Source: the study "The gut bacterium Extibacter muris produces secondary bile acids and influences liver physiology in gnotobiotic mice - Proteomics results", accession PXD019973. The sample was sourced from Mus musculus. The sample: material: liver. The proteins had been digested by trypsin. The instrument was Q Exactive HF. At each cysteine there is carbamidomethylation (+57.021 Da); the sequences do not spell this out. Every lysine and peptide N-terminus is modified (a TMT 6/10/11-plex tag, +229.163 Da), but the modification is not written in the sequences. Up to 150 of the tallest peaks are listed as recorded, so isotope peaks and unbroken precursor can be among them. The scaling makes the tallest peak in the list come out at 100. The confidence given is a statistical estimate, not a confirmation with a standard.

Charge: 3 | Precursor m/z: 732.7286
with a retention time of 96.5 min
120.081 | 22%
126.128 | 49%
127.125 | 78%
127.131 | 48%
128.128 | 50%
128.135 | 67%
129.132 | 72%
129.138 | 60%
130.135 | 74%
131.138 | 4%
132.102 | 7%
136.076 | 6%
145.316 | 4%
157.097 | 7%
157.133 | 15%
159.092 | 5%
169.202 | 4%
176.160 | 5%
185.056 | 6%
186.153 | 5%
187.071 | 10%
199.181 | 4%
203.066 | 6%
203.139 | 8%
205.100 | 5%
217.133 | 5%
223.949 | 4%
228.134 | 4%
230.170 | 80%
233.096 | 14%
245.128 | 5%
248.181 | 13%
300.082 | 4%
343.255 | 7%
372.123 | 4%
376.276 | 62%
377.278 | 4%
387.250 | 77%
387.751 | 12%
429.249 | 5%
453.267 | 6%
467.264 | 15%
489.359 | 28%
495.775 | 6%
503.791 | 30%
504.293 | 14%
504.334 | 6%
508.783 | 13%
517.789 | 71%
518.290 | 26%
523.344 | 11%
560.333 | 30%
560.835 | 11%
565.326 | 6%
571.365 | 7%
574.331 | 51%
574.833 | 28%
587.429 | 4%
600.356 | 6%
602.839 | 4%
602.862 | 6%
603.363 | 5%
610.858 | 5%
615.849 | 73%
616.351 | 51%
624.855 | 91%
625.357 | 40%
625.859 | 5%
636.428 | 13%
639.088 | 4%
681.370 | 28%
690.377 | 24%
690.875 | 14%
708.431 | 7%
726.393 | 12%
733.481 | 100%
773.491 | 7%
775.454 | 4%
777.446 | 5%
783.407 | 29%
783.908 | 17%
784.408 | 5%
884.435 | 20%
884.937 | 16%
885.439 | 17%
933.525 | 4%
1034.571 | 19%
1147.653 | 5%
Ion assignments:
m/z 132.102: y1 +L
m/z 203.139: y2 +A
m/z 587.429: b1 +K
m/z 773.491: b3 +AD
m/z 387.250: b3(2+)
m/z 933.525: b4 +C
m/z 467.264: b4(2+)
m/z 1034.571: b5 +T
m/z 517.789: b5(2+)
m/z 1147.653: b6 +I
m/z 574.331: b6(2+)
m/z 624.855: b7(2+) +T
m/z 690.377: b8(2+) +M
m/z 783.407: b10(2+) +AD
m/z 884.435: b12(2+) +SD
m/z 508.783: b5-H2O(2+)
m/z 565.326: b6-H2O(2+)
m/z 615.849: b7-H2O(2+)
m/z 681.370: b8-H2O(2+)
m/z 185.056: internal DS-H2O
m/z 187.071: internal AD
m/z 203.066: internal DS
m/z 205.100: internal TM-CO
m/z 233.096: internal TM
m/z 230.170: tag ion
m/z 126.128: reporter ion
m/z 127.125: reporter ion
m/z 127.131: reporter ion
m/z 128.128: reporter ion
m/z 128.135: reporter ion
m/z 129.132: reporter ion
m/z 129.138: reporter ion
m/z 130.135: reporter ion
m/z 131.138: reporter ion
m/z 387.751: b3(2+) isotope
m/z 518.290: b5(2+) isotope
m/z 574.833: b6(2+) isotope
m/z 616.351: b7-H2O(2+) isotope
m/z 625.357: b7(2+) isotope
m/z 625.859: b7(2+) 2nd isotope
m/z 690.875: b8(2+) isotope
m/z 783.908: b10(2+) isotope
m/z 784.408: b10(2+) 2nd isotope
m/z 884.937: b12(2+) isotope
m/z 885.439: b12(2+) 2nd isotope
Sequences that fit:
1) KADCTITMADSDLLAL [confident, 99%]
PTMs: only the fixed ones
Theoretical neutral mass: 2195.1583 Da
Bond coverage: 11 of 15
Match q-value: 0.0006
Taxon: Mus musculus
Measured neutral mass: 2195.164 Da
Specificity: one end was not made by the enzyme